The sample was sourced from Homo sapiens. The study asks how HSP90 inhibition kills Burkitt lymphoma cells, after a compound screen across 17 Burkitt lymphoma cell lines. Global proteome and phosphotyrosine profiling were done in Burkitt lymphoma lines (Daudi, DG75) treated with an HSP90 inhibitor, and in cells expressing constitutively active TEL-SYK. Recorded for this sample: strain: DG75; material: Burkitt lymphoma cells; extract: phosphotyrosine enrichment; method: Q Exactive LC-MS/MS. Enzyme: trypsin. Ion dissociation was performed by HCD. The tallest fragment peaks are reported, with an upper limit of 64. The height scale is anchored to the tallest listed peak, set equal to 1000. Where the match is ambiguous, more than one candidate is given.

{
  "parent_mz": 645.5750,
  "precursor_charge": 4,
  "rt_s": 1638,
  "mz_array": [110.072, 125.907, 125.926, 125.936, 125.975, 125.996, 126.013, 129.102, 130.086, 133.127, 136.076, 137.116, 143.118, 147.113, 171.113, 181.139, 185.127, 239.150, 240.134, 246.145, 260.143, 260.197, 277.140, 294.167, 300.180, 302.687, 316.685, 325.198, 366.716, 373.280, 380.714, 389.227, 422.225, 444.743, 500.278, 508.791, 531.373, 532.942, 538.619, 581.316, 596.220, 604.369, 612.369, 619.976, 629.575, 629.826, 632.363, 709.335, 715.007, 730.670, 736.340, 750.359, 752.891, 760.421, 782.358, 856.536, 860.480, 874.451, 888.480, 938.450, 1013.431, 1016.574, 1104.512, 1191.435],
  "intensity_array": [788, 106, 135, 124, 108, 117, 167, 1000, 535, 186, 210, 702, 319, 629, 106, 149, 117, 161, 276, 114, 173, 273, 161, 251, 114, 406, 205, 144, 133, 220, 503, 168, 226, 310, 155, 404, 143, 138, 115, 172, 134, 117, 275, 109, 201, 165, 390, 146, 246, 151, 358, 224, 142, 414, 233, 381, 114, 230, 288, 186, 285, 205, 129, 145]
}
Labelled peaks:
147.113: y1 +K
260.197: y2 +L
373.280: y3 +L
938.450: y8
782.358: y13++
294.167: b2 +HR
422.225: b3 +Q
260.143: b4++ +P
632.363: b5 +L
316.685: b5++
760.421: b6 +Q
380.714: b6++
888.480: b7 +Q
444.743: b7++
1016.574: b8 +K
508.791: b8++
752.891: b12++
619.976: b15+++ +HSE
736.340: b18+++ +M(ox)SD
129.102: y1-H2O
130.086: y1-NH3
874.451: y8-CH4SO
750.359: y13-CH4SO++
277.140: b2-NH3
500.278: b8-NH3++
604.369: a5
860.480: a7
629.575: p-CH4SO++++
110.072: imm(H)
136.076: imm(Y)
629.826: p-CH4SO++++ M+1
Best match: HRQPLQQKPYNNHSEM(ox)SDLLK (firm, 99%)
Mods: oxidation on M16
Elemental formula: C110H175N35O35S
Monoisotopic mass: 2578.2711 Da
Precursor error: -0.1 ppm
Share of listed intensity explained: 60%
Bonds covered: 13 of 20
Protein's organism: Homo sapiens
Observed mass: 2578.271 Da
Order not shown by the fragments: H1-R2, P9-N12, S14-E15, M16-D18